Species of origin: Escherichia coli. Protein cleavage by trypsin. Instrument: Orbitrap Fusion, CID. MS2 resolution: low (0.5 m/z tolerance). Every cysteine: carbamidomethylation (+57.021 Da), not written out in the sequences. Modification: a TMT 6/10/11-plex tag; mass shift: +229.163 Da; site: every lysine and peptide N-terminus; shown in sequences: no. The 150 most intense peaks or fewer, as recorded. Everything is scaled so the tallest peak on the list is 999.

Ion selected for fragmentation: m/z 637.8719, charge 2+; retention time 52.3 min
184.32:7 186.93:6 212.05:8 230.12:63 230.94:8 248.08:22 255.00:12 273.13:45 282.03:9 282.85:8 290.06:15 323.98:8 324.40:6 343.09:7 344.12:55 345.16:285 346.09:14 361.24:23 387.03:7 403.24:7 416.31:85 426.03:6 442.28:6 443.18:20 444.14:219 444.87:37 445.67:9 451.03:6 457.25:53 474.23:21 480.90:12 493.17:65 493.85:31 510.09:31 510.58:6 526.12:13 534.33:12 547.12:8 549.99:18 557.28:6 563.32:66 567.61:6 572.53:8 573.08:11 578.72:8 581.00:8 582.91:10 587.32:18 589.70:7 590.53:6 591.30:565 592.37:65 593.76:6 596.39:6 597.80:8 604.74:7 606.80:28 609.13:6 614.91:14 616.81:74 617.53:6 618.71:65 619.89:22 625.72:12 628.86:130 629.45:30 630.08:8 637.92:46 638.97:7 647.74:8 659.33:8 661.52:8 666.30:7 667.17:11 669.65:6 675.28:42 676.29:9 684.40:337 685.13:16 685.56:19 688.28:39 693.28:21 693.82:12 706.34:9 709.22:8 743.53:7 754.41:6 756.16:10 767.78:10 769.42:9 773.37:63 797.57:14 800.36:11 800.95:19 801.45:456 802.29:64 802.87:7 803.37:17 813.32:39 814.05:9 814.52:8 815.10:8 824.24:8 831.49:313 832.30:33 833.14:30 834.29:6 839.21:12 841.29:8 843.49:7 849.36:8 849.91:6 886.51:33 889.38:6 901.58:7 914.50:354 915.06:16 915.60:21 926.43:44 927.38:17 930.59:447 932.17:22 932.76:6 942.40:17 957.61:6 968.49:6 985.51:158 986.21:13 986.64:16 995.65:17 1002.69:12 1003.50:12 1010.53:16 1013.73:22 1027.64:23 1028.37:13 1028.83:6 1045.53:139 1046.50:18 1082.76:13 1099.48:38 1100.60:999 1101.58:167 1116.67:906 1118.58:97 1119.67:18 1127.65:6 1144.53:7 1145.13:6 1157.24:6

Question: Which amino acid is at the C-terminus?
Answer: Arginine [R].

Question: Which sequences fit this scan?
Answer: DVFPIIADR
Match confidence: 99%

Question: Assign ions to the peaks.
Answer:
mz,ion
273.13,y_2-NH3
344.12,y_3-NH3
345.16,b_1
361.24,y_3
416.31,a_2 or y_7 2+
444.14,b_2
457.25,y_4-NH3
474.23,y_4
563.32,a_3
591.30,b_3
592.37,b_3 13C
628.86,parent-H2O 2+
684.40,y_6
688.28,b_4
801.45,b_5
802.29,b_5 13C
831.49,y_7
832.30,y_7 13C
886.51,a_6
914.50,b_6
930.59,y_8
985.51,b_7
1100.60,b_8
1101.58,b_8 13C